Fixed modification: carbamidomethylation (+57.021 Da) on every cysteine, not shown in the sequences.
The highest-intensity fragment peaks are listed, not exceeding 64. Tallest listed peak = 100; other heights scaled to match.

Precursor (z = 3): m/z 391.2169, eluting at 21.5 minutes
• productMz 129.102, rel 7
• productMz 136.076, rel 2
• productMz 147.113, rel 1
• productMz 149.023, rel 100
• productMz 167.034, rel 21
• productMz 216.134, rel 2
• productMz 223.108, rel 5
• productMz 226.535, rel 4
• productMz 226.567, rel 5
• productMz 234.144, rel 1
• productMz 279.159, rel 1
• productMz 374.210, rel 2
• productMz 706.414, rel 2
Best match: SYSKPLYVSK
ID confidence: 0.90
Theoretical neutral mass: 1170.6285 Da
Intensity explained: 13%
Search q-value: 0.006
Organism: Fervidobacterium gondwanense
Observed mass: 1170.629 Da
Stretches of unproven order: S1-K4, P5-V8
Matched peaks: y1 147.113 | y2 234.144 | y6 706.414 | y1-H2O 129.102 | y2-H2O 216.134 | a2 223.108 | imm Y 136.076

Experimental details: The biological source of the sample is Fervidobacterium gondwanense DSM 13020. Experimental condition: strain: DSM 13020; genome: CP126501. Proteolysis was carried out with trypsin. Instrument = Orbitrap Exploris 480.